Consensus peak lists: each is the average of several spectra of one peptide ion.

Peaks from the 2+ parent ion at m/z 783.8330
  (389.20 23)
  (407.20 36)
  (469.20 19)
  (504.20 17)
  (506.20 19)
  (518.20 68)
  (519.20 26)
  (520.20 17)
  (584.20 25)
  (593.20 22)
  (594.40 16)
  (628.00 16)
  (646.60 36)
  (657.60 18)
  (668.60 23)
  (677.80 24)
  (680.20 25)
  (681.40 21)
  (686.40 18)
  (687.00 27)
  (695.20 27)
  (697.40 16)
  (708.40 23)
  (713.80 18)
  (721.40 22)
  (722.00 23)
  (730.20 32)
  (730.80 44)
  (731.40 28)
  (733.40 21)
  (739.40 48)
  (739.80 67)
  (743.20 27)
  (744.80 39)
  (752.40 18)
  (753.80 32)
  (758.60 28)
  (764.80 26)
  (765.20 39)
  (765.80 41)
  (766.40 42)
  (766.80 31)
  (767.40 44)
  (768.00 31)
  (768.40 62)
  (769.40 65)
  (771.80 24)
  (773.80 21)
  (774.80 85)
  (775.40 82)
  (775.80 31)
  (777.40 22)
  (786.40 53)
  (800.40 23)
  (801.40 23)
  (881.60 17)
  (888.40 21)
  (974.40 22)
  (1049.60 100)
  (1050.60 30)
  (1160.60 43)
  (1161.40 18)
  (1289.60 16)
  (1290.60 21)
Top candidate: MEQEPANSSSVETSA (firm, 99%)
Elemental formula: C61H99N17O29S; Matched intensity: 29%; Bonds covered: 8 of 14; Order taken from the database: M1-Q3, P5-A6, T13-A15
What each peak is:
389.20 b3
407.20 y4
506.20 y5
518.20 b4
519.20 b4+i
593.20 y6
686.40 b6
767.40 y8
774.80 p-H2O²⁺
800.40 b7
974.40 b9
1049.60 y11
1050.60 y11+i
1160.60 b11
1161.40 b11+i
1289.60 b12

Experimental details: Sample origin: Danio rerio. Fragmentation type: CID. Fragments were measured at unit resolution, so match them within 0.5 m/z.